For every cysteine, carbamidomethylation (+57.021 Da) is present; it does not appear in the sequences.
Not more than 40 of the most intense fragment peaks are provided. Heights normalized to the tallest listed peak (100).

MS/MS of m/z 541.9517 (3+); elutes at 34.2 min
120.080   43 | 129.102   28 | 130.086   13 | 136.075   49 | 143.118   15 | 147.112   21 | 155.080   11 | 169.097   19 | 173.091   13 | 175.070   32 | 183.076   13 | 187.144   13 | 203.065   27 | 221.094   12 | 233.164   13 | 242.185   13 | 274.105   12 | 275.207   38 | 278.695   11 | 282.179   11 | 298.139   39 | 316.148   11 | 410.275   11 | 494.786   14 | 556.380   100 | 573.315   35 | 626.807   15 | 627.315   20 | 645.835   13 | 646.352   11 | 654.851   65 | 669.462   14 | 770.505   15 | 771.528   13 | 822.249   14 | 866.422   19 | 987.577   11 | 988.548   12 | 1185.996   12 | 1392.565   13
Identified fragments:
y1 147.112
y2 275.207
y5 556.380
y5 2+ 278.695
y6 669.462
y7 770.505
y9 987.577
y11 2+ 573.315
y12 2+ 654.851
b2 203.065
b3 316.148
y1-H2O 129.102
y1-NH3 130.086
y12-H2O 2+ 645.835
b3-H2O 298.139
a2 175.070
internal-PA 169.097
internal-IK 242.185
internal-IPA 282.179
internal-PAIK 410.275
Y immonium 136.075
Hits:
  DSIYGTGCTIPAIKK: 99%
Modified residues: only the fixed ones; Monoisotopic mass: 1622.8338 Da; Precursor mass error: -0.3 ppm; Bonds covered: 9 of 14; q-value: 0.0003; From protein: NADAR domain-containing protein (CELE_F40F8.11, Q0G828); Species: Caenorhabditis elegans; Residues the ladder does not order: D1-S2, G5-T6, G7-C8, P11-I13

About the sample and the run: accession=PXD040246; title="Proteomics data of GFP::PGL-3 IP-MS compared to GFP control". Organism: Caenorhabditis elegans. Conditions of this sample: material: embryos; treatment: heat stress (26 °C); extract: GFP-Trap immunoprecipitation. Cleavage enzyme: trypsin. Run on Orbitrap Exploris 480, fragmented with HCD.